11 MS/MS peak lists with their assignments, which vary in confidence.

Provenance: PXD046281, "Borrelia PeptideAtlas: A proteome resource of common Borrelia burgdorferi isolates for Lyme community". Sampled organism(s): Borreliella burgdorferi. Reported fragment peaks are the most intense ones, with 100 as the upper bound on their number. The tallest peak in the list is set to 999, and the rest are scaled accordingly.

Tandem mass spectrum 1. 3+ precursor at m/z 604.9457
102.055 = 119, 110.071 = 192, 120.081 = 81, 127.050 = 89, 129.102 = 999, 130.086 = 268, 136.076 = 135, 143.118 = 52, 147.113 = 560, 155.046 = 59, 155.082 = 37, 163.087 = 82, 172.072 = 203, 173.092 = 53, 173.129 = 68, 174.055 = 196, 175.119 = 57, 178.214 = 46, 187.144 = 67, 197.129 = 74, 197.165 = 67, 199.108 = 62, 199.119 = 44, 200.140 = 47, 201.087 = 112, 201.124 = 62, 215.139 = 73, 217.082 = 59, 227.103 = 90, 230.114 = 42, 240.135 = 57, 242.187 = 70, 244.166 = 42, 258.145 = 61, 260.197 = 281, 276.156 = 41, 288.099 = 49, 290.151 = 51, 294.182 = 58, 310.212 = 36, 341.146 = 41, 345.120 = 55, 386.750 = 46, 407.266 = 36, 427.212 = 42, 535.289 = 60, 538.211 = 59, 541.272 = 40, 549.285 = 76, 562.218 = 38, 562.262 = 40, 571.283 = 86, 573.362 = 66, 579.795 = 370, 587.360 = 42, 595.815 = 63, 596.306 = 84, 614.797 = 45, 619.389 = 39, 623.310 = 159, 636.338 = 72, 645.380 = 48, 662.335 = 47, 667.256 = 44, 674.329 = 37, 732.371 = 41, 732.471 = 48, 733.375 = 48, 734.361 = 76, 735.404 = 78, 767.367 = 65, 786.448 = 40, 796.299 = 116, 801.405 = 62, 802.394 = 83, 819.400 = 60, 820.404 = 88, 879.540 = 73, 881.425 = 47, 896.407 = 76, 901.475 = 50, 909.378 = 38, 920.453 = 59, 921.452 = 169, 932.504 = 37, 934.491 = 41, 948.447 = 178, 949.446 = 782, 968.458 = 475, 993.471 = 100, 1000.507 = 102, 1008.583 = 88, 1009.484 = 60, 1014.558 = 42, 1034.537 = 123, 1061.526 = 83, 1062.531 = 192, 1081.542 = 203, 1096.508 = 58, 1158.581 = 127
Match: no reliable match

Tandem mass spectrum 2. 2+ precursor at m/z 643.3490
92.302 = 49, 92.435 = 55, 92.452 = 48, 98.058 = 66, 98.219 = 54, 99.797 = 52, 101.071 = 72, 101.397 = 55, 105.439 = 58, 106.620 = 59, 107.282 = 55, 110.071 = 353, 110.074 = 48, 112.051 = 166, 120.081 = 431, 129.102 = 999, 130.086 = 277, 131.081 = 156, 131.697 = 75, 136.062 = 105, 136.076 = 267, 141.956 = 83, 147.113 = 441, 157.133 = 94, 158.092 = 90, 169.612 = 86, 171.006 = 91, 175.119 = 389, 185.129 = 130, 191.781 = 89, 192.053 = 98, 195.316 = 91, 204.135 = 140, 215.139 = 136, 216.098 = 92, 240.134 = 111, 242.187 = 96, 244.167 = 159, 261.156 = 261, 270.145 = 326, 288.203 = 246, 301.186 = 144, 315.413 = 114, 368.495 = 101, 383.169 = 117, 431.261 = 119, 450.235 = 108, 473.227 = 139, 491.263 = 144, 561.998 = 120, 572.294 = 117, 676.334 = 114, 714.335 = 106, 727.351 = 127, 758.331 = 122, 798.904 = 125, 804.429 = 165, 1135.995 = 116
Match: unidentified

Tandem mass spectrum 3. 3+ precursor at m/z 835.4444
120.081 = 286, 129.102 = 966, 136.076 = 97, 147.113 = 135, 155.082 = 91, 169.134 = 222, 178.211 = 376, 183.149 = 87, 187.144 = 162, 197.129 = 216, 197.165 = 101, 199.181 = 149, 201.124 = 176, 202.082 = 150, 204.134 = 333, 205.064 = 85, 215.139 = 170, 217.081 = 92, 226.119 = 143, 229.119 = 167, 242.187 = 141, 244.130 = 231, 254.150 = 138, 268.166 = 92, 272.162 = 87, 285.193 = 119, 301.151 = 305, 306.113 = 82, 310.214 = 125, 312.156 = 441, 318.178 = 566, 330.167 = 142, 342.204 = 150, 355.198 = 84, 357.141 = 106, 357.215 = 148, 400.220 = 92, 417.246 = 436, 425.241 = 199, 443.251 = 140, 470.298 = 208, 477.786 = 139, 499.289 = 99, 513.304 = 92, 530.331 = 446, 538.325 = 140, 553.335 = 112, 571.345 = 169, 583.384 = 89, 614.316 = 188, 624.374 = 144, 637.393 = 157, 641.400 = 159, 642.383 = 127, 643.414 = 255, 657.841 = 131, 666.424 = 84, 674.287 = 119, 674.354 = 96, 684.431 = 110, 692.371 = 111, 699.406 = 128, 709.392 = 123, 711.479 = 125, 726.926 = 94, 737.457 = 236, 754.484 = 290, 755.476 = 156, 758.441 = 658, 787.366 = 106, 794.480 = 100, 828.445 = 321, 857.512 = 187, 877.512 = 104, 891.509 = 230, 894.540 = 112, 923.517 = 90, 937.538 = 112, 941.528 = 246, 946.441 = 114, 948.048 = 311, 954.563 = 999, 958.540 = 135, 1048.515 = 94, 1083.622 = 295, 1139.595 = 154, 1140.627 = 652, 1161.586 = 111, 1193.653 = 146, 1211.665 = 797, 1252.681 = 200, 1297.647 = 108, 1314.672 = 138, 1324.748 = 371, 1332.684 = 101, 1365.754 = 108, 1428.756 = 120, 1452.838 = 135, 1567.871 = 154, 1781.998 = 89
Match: [Acetyl]-SEGT[Phospho]IITLDKLAGEPVDILVNGK, probability 75% / [Acetyl]-S[Phospho]EGTIITLDKLAGEPVDILVNGK, probability 20%
Too few site-determining ions to place the modification firmly.
Fragment annotation (first sequence):
m/z 147.11: y1 +K
m/z 204.13: y2 +G
m/z 318.18: y3 +N
m/z 417.25: y4 +V
m/z 530.33: y5 +L
m/z 643.41: y6 +I
m/z 758.44: y7 +D
m/z 857.51: y8 +V
m/z 954.56: y9 +P
m/z 477.79: y9^2
m/z 1140.63: y11 +GE
m/z 1211.67: y12 +A
m/z 1324.75: y13 +L
m/z 1452.84: y14 +K
m/z 726.93: y14^2
m/z 1567.87: y15 +D
m/z 1782.00: y17 +TL
m/z 891.51: y17^2
m/z 948.05: y18^2 +I
m/z 129.10: y1-H2O
m/z 301.15: y3-NH3
m/z 400.22: y4-NH3
m/z 513.30: y5-NH3
m/z 937.54: y9-NH3
m/z 1193.65: y12-H2O
m/z 169.13: int. PV-CO
m/z 187.14: int. IT-CO
m/z 197.13: int. PV
m/z 201.12: int. LD-CO
m/z 215.14: int. IT
m/z 229.12: int. LD
m/z 242.19: int. KL
m/z 244.13: int. DK
m/z 312.16: int. PVD
m/z 330.17: int. TLD
m/z 342.20: int. DIL
m/z 357.22: int. LDK
m/z 425.24: int. PVDI
m/z 443.25: int. ITLD
m/z 470.30: int. LDKL
m/z 538.33: int. PVDIL
m/z 637.39: int. PVDILV

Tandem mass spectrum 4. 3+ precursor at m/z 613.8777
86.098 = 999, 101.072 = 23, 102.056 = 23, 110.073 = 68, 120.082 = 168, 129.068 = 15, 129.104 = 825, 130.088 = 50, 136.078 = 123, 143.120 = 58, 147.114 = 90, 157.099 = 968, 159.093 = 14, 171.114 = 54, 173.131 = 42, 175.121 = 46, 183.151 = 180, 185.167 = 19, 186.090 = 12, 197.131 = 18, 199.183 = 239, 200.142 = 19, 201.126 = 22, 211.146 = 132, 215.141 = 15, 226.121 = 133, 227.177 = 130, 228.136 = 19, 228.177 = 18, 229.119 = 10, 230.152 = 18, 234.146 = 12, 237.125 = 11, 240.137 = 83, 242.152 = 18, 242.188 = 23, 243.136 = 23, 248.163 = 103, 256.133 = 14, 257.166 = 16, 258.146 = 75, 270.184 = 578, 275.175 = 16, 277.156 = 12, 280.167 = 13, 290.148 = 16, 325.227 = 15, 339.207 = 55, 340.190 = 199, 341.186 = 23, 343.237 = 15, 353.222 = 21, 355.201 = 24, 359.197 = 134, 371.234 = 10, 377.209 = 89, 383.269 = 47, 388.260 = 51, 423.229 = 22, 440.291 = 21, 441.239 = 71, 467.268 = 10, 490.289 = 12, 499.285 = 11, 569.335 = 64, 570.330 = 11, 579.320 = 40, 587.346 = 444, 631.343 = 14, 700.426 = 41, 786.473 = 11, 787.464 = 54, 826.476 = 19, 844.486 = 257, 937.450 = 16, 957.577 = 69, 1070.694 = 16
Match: none found

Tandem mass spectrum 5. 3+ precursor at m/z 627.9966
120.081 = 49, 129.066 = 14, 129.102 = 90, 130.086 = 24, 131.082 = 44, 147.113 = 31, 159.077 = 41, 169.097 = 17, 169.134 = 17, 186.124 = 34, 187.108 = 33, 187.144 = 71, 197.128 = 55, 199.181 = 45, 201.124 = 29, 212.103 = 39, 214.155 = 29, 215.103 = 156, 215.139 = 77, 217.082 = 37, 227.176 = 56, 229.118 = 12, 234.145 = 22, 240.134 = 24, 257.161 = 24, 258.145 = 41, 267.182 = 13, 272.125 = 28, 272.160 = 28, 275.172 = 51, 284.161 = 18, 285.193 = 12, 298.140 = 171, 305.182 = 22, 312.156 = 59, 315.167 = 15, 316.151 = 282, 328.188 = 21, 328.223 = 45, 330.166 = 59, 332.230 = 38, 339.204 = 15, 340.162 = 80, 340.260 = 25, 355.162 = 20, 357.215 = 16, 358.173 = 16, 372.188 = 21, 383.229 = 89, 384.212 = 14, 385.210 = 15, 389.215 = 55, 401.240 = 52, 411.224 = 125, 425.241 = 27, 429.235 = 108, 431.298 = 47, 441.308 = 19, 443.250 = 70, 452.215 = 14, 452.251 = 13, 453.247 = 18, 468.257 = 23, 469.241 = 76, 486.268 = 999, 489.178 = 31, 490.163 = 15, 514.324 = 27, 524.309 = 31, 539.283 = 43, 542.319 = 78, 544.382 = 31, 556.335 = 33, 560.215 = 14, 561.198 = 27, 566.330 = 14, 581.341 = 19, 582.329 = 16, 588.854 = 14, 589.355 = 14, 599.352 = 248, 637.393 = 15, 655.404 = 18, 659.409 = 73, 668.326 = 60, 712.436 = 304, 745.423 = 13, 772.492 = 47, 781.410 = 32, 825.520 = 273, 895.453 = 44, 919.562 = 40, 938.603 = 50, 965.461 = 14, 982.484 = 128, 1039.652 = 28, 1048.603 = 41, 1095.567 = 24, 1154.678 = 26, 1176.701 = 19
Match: no reliable match

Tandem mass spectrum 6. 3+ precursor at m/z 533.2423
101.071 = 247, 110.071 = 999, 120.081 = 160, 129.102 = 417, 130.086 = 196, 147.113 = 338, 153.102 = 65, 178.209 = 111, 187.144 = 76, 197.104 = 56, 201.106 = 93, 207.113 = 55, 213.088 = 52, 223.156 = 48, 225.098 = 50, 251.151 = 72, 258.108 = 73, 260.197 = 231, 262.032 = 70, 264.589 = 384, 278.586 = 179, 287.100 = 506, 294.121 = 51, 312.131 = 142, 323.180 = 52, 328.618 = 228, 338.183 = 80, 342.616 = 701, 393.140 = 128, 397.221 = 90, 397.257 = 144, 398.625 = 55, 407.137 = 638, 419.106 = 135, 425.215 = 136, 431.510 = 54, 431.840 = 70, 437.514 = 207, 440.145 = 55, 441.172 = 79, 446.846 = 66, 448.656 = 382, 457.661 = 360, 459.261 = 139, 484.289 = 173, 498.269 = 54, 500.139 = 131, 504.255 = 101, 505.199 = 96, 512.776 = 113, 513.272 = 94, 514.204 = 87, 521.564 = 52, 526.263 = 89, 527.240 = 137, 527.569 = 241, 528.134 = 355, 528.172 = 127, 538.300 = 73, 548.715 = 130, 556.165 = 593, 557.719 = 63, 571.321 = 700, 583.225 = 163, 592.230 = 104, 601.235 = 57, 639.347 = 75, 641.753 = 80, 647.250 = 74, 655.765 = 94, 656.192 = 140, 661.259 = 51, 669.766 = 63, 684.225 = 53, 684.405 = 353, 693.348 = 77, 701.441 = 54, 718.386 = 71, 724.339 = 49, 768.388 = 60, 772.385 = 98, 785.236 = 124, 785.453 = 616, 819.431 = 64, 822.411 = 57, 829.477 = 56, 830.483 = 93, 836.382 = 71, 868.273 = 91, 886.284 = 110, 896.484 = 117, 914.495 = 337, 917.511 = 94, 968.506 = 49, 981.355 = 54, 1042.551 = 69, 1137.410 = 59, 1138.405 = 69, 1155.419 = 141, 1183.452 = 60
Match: [Acetyl]-TNM[Oxidation]T[Phospho]NLTISSHIK, probability 95% / [Acetyl]-T[Phospho]NM[Oxidation]TNLTISSHIK, probability 5%
Too few site-determining ions to place the modification firmly.
Fragment annotation (first sequence):
m/z 147.11: y1 +K
m/z 260.20: y2 +I
m/z 397.26: y3 +H
m/z 484.29: y4 +S
m/z 571.32: y5 +S
m/z 684.41: y6 +I
m/z 785.45: y7 +T
m/z 258.11: b2 +[Acetyl]-TN
m/z 129.10: y1-H2O
m/z 130.09: y1-NH3
m/z 661.26: b11-NH3^2
m/z 527.24: precursor-H2O^3
m/z 527.57: precursor-NH3^3
m/z 294.12: int. SSH-H2O
m/z 312.13: int. SSH
m/z 338.18: int. SHI
m/z 425.22: int. ISSH
m/z 110.07: imm(H)

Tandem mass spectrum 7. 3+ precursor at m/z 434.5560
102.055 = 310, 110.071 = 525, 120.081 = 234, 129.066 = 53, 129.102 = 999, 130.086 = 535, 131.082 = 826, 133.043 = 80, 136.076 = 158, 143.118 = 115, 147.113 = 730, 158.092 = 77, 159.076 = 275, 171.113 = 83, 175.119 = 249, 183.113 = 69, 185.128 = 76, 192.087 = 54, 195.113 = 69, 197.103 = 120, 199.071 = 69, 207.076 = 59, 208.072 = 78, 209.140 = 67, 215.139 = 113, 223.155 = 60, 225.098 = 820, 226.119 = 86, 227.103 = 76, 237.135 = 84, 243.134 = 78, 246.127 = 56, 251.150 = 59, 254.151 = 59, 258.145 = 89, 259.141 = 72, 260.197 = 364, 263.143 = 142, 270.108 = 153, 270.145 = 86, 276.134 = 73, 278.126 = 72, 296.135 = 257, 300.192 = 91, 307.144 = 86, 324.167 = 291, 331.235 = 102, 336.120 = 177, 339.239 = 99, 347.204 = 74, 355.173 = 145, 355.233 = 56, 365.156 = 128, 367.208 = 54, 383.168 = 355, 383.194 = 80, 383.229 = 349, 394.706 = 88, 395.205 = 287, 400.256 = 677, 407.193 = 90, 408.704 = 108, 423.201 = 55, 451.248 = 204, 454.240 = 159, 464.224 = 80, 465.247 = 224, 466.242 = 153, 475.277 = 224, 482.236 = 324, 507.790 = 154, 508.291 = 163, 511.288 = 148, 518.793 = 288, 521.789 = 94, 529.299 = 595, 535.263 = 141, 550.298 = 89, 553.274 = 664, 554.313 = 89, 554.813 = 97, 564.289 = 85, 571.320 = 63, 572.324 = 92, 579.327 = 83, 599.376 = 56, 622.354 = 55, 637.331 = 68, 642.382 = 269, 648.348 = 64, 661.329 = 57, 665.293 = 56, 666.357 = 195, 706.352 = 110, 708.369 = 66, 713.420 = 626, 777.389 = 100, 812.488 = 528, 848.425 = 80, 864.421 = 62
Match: none found

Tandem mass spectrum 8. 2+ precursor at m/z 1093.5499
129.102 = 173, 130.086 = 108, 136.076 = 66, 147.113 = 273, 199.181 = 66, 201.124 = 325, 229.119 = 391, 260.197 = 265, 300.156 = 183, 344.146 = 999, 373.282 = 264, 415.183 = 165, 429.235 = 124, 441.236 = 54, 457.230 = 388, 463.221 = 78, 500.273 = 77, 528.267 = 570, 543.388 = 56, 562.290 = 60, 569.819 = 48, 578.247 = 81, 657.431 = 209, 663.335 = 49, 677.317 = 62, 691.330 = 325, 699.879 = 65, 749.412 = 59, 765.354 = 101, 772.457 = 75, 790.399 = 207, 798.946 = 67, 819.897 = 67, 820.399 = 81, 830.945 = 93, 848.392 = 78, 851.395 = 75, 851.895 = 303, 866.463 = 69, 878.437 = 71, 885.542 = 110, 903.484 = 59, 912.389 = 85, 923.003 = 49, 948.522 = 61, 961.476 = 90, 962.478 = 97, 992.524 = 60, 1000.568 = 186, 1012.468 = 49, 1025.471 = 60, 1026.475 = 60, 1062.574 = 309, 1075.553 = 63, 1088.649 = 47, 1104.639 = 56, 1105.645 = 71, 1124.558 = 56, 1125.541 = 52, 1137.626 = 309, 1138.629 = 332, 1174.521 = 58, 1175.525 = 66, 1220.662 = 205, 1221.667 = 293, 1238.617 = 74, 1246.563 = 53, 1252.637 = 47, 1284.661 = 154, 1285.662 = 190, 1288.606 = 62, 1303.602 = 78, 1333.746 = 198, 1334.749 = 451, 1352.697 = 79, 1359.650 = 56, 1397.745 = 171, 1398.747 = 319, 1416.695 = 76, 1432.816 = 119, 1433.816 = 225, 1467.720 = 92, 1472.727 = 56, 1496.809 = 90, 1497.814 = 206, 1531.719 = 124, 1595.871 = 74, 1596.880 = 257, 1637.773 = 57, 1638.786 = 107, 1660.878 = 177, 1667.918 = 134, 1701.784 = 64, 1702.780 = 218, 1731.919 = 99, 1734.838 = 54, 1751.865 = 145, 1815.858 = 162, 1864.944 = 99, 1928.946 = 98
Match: unassigned

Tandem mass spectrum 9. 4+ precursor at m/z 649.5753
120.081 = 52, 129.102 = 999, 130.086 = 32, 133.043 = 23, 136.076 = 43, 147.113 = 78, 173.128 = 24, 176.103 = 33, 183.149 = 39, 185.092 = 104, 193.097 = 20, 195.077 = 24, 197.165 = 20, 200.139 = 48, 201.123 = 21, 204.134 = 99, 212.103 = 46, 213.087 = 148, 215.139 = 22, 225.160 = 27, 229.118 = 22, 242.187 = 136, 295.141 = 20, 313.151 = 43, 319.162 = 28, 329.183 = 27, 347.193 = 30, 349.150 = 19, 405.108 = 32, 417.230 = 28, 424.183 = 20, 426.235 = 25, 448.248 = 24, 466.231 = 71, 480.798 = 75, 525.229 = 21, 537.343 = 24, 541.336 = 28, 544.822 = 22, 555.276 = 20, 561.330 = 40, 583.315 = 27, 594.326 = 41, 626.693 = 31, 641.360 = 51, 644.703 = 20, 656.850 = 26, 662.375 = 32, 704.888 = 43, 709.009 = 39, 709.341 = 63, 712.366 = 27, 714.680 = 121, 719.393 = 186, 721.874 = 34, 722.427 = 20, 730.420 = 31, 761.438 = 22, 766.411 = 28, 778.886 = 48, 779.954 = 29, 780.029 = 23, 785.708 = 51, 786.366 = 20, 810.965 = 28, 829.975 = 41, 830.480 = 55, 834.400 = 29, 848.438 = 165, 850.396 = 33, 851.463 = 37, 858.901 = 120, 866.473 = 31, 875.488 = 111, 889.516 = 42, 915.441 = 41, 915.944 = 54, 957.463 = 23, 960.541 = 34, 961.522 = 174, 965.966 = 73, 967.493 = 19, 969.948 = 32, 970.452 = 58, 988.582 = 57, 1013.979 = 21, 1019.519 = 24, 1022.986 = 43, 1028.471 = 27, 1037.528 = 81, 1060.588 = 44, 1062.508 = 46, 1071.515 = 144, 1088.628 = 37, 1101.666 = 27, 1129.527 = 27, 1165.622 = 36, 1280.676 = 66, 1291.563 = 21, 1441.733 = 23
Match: not identified

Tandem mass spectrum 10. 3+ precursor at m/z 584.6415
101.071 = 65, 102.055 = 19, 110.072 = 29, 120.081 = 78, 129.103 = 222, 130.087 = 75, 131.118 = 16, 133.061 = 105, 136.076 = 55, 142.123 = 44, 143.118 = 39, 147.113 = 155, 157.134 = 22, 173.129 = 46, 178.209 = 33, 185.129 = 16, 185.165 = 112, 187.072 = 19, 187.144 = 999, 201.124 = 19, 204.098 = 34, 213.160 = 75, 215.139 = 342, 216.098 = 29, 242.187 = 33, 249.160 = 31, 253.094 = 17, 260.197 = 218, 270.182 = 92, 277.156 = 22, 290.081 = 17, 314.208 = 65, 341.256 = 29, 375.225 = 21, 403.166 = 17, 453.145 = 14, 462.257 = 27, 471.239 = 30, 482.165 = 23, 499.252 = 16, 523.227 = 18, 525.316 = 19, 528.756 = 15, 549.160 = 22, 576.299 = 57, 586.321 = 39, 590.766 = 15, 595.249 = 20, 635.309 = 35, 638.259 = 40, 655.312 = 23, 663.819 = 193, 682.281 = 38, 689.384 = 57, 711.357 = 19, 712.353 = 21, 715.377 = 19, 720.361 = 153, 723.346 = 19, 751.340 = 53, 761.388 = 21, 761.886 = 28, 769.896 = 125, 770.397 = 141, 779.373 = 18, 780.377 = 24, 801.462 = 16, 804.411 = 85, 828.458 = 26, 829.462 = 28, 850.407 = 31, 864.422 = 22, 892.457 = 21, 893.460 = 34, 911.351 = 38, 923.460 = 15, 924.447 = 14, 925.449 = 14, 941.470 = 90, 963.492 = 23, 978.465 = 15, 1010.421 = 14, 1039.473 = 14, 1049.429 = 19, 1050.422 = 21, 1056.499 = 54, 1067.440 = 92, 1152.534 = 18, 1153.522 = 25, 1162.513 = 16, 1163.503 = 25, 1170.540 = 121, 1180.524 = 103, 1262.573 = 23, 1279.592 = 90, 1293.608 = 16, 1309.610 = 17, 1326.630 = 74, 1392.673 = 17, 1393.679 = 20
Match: none found

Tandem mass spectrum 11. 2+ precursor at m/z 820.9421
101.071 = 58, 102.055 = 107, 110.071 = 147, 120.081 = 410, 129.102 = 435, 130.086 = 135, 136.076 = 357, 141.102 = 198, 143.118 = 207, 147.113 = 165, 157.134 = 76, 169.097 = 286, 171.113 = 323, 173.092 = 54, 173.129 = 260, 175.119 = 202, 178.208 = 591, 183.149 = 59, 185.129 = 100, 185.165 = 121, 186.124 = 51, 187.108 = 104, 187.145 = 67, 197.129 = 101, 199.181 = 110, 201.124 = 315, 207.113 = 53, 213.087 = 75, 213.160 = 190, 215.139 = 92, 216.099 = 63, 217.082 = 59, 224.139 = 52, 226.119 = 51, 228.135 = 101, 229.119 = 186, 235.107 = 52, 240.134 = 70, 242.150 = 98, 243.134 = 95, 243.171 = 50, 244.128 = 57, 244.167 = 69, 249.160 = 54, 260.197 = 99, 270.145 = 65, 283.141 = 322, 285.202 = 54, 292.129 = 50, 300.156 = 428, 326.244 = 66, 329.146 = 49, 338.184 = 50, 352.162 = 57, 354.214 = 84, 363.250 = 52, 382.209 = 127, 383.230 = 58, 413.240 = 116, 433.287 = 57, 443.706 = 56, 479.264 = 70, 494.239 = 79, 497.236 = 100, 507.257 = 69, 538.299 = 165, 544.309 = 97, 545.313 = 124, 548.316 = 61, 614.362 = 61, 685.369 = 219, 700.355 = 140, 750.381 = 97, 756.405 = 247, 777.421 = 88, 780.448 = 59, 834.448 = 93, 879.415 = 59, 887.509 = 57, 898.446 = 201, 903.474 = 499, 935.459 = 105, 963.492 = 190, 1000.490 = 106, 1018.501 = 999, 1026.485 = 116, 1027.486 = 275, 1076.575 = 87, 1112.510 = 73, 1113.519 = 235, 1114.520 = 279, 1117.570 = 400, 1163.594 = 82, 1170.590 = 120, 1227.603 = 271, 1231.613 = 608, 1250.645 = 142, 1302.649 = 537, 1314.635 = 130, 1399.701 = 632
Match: unknown